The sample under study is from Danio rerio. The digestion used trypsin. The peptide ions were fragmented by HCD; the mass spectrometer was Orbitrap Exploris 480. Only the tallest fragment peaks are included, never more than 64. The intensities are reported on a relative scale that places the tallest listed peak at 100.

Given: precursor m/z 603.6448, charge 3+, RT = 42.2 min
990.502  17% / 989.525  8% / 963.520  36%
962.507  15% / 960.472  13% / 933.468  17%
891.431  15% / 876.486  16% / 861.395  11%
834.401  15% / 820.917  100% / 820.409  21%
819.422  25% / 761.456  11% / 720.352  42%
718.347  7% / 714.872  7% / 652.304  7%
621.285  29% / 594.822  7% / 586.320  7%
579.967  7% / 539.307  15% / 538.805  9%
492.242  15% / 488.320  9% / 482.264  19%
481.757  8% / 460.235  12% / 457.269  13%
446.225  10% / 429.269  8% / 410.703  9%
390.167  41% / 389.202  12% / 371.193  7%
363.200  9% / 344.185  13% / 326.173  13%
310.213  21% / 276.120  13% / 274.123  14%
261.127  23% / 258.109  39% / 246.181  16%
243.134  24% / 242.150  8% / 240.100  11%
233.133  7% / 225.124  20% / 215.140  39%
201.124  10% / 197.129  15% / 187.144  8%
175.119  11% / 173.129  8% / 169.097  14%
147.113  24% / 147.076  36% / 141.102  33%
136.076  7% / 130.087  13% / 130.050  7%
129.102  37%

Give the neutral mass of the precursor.
Multiplying (m/z − 1.00728) by 3 gives a neutral mass of 1807.913 Da.

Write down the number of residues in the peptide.
The peptide has 17 residues.

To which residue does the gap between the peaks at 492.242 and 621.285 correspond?
The residue matching the gap of 129.043 is glutamate (E), residue mass 129.043.

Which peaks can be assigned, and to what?
141.102 → a(2)
169.097 → b(2)
175.119 → y(1)
258.109 → internal ADA
344.185 → b(7)-H2O^2
363.200 → y(3)
410.703 → b(8)^2
446.225 → b(9)^2
492.242 → y(4)
579.967 → y(16)^3
594.822 → b(12)^2
621.285 → y(5)
652.304 → internal PDRPAD
714.872 → y(13)^2
720.352 → y(6)
819.422 → y(7)
820.917 → y(15)^2
891.431 → b(9)
962.507 → a(10)
989.525 → y(9)
990.502 → b(10)

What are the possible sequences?
APPDRPADAVVVEETSR, near certain, 99%